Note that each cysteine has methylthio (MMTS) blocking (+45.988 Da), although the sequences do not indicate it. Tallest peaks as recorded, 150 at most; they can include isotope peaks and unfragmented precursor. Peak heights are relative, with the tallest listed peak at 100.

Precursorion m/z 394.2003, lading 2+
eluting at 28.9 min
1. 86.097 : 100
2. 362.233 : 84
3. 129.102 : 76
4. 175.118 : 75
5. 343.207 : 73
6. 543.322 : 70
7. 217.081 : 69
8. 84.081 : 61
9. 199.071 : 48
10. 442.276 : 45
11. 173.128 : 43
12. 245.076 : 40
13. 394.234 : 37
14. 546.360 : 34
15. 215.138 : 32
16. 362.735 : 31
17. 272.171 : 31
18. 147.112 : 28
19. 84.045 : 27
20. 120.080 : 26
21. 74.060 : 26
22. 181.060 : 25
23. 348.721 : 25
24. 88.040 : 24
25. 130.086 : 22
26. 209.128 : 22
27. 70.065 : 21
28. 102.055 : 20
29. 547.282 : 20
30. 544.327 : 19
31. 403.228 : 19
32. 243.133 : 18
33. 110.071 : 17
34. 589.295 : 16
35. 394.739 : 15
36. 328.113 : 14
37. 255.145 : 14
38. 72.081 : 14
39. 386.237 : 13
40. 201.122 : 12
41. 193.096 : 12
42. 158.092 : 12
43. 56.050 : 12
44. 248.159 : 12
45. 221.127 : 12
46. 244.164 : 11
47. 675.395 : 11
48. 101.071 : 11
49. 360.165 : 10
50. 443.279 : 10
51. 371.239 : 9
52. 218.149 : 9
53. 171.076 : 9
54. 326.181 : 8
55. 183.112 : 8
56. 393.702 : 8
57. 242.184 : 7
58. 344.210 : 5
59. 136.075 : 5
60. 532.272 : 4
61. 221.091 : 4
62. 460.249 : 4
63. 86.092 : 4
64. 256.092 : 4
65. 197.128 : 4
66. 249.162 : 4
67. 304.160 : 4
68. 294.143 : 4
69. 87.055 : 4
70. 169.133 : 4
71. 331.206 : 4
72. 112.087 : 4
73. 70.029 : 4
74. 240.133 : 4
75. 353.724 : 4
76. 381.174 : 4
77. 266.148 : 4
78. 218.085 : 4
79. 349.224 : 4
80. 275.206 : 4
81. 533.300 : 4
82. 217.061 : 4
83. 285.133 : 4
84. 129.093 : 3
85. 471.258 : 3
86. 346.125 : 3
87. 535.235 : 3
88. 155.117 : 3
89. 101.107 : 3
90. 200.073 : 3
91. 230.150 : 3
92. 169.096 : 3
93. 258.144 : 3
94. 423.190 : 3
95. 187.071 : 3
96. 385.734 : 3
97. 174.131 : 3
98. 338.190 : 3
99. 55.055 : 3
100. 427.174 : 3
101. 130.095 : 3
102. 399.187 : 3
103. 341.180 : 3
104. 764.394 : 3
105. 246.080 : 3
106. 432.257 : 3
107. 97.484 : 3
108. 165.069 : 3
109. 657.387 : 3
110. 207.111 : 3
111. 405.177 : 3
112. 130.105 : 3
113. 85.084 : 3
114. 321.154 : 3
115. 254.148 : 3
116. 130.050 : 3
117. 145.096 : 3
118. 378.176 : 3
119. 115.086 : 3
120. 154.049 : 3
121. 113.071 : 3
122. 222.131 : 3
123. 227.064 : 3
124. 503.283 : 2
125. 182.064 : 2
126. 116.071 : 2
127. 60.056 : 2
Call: DETVAPR - very strong
Modified residues: none
Elemental formula: C32H54N10O13
Monoisotopic mass: 786.3872 Da
Precursor mass error: -1.4 ppm
Explained intensity: 35%
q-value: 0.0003
Protein match: Elongation factor 3A (YEF3, P16521)
Matched peaks: y(1) = 175.118 | y(3) = 343.207 | y(5) = 543.322 | a(2) = 217.081 | y(4) = 442.276 | b(2) = 245.076 | y(2) = 272.171 | immonium E-H2O = 84.045 | immonium T = 74.060 | a(1) = 88.040 | immonium P = 70.065 | immonium E = 102.055 | y(5) isotope = 544.327 | b(3)-H2O = 328.113 | y(2)-NH3 = 255.145 | immonium V = 72.081 | y(1)-NH3 = 158.092 | y(4) isotope = 443.279 | y(3)-NH3 = 326.181 | y(3) isotope = 344.210 | immonium R-NH3 = 112.087 | a(2) isotope = 218.085 | b(3) = 346.125 | b(2) isotope = 246.080 | b(2)-H2O = 227.064

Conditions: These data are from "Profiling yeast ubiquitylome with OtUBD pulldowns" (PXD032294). The specimen is from Saccharomyces cerevisiae. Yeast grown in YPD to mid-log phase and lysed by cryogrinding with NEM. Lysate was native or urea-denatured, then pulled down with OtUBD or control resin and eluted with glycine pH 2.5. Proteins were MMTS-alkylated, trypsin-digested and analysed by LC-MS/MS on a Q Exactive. Enzyme: trypsin. The mass spectrometer was Q Exactive.